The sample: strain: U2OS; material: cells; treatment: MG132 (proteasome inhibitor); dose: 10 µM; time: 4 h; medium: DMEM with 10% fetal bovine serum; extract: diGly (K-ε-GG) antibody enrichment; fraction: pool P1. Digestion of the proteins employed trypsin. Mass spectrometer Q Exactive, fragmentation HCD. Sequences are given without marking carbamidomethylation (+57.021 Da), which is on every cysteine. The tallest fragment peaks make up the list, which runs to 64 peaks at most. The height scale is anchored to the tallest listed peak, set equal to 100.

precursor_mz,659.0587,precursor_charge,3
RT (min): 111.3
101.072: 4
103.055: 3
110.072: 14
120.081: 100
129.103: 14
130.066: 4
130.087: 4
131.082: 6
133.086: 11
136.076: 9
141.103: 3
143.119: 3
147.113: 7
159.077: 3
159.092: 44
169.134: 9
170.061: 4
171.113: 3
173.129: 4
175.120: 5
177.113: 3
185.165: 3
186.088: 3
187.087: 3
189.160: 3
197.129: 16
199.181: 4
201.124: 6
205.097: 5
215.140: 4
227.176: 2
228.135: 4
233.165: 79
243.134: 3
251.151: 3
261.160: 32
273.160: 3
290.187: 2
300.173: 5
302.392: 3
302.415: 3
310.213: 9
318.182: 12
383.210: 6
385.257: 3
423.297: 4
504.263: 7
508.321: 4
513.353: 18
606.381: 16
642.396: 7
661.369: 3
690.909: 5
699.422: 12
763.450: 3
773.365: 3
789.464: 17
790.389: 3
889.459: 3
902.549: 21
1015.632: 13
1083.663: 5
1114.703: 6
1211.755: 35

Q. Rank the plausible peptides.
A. FLFGIWPVILFEPLRK
ID confidence: 98%

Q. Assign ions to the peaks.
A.
- y1+, 147.11
- y4+, 513.35
- y5+, 642.40
- y6+, 789.46
- y7+, 902.55
- y8+, 1015.63
- y8++, 508.32
- y9+, 1114.70
- y10+, 1211.76
- y10++, 606.38
- y11++, 699.42
- b2+, 261.16
- y1-H2O+, 129.10
- y1-NH3+, 130.09
- y11-NH3++, 690.91
- a2+, 233.17
- internal GI-CO, 143.12
- internal PV-CO, 169.13
- internal GI, 171.11
- internal PV, 197.13
- internal IL-CO, 199.18
- internal FG, 205.10
- internal IL, 227.18
- internal IW, 300.17
- internal PVI, 310.21
- internal LFG, 318.18
- internal WPV, 383.21
- internal PVIL, 423.30
- internal FGIW, 504.26
- imm. F, 120.08
- imm. W, 159.09

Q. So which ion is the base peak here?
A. The peak at m/z 120.081 is the ion imm. F, which here means the immonium ion of phenylalanine.

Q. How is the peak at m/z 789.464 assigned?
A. m/z 789.464 is labelled y6+, which refers to the last 6 residues (FEPLRK), charge 1+.

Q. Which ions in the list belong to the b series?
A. b2.

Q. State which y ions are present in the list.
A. y1, y4, y5, y6, y7, y8, y9, y10 and y11.